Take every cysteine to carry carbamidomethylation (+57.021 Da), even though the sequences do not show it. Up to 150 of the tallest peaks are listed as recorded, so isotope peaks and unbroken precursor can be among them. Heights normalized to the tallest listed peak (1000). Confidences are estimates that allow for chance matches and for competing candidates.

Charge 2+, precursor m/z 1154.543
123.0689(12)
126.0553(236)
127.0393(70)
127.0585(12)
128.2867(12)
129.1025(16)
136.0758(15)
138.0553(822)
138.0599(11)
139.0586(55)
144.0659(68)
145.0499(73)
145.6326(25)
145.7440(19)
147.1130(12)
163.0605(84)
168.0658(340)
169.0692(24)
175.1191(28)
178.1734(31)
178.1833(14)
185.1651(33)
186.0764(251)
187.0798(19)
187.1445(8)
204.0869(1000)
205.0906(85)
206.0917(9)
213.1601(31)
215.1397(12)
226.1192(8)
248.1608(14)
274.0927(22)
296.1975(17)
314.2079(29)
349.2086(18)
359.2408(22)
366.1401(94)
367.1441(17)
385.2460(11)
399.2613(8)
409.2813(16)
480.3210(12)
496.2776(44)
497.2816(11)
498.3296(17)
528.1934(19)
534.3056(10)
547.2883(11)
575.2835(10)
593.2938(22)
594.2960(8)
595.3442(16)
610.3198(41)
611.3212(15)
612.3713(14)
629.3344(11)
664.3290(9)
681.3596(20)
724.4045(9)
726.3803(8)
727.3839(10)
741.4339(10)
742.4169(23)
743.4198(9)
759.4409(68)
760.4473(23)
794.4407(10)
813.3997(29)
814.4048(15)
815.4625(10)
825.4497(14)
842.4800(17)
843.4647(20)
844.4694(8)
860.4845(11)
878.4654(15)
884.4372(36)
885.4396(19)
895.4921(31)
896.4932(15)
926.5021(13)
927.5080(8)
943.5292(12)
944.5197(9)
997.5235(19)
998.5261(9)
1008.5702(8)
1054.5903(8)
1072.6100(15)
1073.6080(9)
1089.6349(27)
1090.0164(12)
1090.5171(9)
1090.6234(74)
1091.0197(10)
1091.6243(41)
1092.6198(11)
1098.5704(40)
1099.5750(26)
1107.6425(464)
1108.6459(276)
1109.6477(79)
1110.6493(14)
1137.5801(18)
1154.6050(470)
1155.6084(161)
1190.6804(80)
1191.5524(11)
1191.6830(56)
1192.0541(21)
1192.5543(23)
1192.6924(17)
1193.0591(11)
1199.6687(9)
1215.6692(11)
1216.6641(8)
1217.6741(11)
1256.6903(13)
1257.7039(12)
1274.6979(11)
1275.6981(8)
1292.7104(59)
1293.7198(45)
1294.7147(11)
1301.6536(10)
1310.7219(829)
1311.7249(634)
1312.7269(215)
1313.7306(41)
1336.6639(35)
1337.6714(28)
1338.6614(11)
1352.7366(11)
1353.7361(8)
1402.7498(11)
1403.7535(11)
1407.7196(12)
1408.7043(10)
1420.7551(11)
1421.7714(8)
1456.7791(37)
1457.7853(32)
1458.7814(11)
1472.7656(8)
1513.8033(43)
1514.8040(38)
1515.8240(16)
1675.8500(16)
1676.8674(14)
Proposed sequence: VLTLAN[Glycan:HexNAc2Hex4Fuc1]FTTK
Assignment confidence: 0.90
PTMs: an N-glycan of composition HexNAc2Hex4Fuc1 on N6
Chemical formula: C97H162N14O49
Bonds covered: 8 of 9
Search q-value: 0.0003
Residues whose order the peaks leave open: V1-L2
Fragment assignments: y1 = 147.1130; y2 = 248.1608; y3 = 349.2086; y4 = 496.2776; y5 = 610.3198; y6 = 681.3596; y7 = 794.4407; y8 = 895.4921; b2 = 213.1601; b3 = 314.2079; b5 = 498.3296; b6 = 612.3713; b7 = 759.4409; b8 = 860.4845; y1-H2O = 129.1025; y5-NH3 = 593.2938; y8-NH3 = 878.4654; b3-H2O = 296.1975; b4-H2O = 409.2813; b5-H2O = 480.3210; b6-NH3 = 595.3442; b7-H2O = 741.4339; b7-NH3 = 742.4169; b8-H2O = 842.4800; b8-NH3 = 843.4647; b9-H2O = 943.5292; a2 = 185.1651; oxonium HexNAc fragment = 138.0553; oxonium HexNAc fragment = 144.0659; oxonium HexNAc-2H2O = 168.0658; oxonium HexNAc-H2O = 186.0764; oxonium HexNAc = 204.0869; oxonium HexHexNAc = 366.1401; oxonium Hex2HexNAc = 528.1934; Y0 = 1107.6425; Y1 = 1310.7219; Y1+Fuc = 1456.7791; Y2 = 1513.8033; Y3 = 1675.8500; internal LT-CO = 187.1445; internal LT = 215.1397; internal LTLA = 399.2613; oxonium HexNAc fragment iso1 = 139.0586; oxonium HexNAc-2H2O iso1 = 169.0692; oxonium HexNAc-H2O iso1 = 187.0798; oxonium HexNAc iso1 = 205.0906; oxonium HexNAc iso2 = 206.0917; oxonium HexHexNAc iso1 = 367.1441; y4 iso1 = 497.2816; y5-NH3 iso1 = 594.2960; y5 iso1 = 611.3212; b7-NH3 iso1 = 743.4198; b7 iso1 = 760.4473; b8-NH3 iso1 = 844.4694; y8 iso1 = 896.4932; Y0 iso1 = 1108.6459; Y0 iso2 = 1109.6477; Y0 iso3 = 1110.6493; Y1 iso1 = 1311.7249; Y1 iso2 = 1312.7269; Y1 iso3 = 1313.7306; Y1+Fuc iso1 = 1457.7853; Y1+Fuc iso2 = 1458.7814; Y2 iso1 = 1514.8040; Y3 iso1 = 1676.8674

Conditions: The sample: organism: Mus musculus; material: brain; treatment: hexosaminidase. Enzymatic digestion was performed using trypsin. Spectra from Orbitrap Fusion Lumos, fragmentation method HCD.